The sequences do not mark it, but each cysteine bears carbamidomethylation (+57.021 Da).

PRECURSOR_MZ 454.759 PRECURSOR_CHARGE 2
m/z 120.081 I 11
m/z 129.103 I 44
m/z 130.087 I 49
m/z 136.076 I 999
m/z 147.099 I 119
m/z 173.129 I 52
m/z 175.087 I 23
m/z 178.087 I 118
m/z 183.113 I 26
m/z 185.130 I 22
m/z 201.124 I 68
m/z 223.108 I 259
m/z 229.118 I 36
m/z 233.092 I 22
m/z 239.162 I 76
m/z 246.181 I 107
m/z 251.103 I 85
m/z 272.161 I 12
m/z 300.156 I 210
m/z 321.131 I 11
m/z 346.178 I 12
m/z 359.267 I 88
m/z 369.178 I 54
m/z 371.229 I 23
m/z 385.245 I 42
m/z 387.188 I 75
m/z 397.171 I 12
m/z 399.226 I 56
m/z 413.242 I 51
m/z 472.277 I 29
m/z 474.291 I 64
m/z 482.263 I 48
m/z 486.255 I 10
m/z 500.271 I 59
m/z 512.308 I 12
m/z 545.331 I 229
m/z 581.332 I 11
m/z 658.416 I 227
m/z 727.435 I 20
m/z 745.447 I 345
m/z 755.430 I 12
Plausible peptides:
- YSIADLVK, 0.99
Modifications: none
Chemical formula: C42H69N9O13
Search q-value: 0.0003
Protein: RrF2 family protein (BruAb2_0662, Q577W2)
Protein positions: 125-132
Order not fixed by the main ion series: V7-K8
Interpreted peaks: 129.103 [y1-H2O+] | 130.087 [y1-NH3+] | 136.076 [imm Y] | 173.129 [SI-CO internal] | 183.113 [SI-H2O internal] | 185.130 [IA internal] | 201.124 [SI internal] | 223.108 [a2+] | 229.118 [DL internal] | 233.092 [b2-H2O+] | 246.181 [y2+] | 251.103 [b2+] | 272.161 [SIA internal] | 300.156 [IAD internal] | 346.178 [b3-H2O+] | 359.267 [y3+] | 387.188 [SIAD internal] | 399.226 [ADLV internal] | 413.242 [IADL internal] | 474.291 [y4+] | 545.331 [y5+] | 658.416 [y6+] | 727.435 [y7-H2O+] | 745.447 [y7+]

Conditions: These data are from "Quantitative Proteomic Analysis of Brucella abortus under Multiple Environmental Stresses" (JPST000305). Sample from Brucella abortus. Sample conditions: strain: 104-M; material: cells. The protease here was trypsin. MS/MS acquired on Q Exactive.